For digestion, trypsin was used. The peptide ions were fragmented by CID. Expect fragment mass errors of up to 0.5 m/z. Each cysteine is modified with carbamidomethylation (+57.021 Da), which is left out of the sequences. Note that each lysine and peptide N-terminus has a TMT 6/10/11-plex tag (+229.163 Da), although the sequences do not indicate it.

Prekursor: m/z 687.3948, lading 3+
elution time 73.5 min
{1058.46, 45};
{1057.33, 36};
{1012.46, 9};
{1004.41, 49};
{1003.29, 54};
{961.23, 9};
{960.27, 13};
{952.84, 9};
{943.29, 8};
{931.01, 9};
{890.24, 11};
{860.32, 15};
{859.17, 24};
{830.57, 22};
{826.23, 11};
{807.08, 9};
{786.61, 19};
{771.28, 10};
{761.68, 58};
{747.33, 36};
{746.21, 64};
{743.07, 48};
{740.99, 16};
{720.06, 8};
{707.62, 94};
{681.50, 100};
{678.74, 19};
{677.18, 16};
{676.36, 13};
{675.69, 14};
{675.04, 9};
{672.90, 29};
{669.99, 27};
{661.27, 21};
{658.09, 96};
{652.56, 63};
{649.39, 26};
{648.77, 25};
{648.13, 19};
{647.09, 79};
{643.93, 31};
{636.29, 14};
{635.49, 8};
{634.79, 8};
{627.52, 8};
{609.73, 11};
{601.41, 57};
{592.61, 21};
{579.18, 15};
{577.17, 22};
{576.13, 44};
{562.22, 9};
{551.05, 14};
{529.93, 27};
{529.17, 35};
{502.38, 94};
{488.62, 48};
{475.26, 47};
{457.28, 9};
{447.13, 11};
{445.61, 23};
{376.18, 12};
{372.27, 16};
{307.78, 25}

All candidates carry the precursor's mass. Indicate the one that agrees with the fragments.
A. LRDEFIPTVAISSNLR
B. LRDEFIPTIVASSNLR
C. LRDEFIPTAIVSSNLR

It is B, LRDEFIPTIVASSNLR. b and y ions matched to peaks: 16 for A, 20 for B and 17 for C.

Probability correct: 99%
Fragment matches: {"b4^2+": 372.27, "b5^2+": 445.61, "y10^2+": 529.17, "y5": 576.13, "y5 M+1": 577.17, "b8^2+": 601.41, "y6": 647.09, "y6 M+1": 648.13, "b9-H2O^2+": 648.77, "b9^2+": 658.09, "prec-H2O^3+": 681.50, "b10^2+": 707.62, "b11^2+ or b4": 743.07, "y7": 746.21, "y7 M+1": 747.33, "y15^2+ or y8": 859.17, "b5": 890.24, "b15^2+ or y9-NH3": 943.29, "y9": 960.27, "y9 M+1": 961.23, "b6": 1003.29, "y10": 1057.33}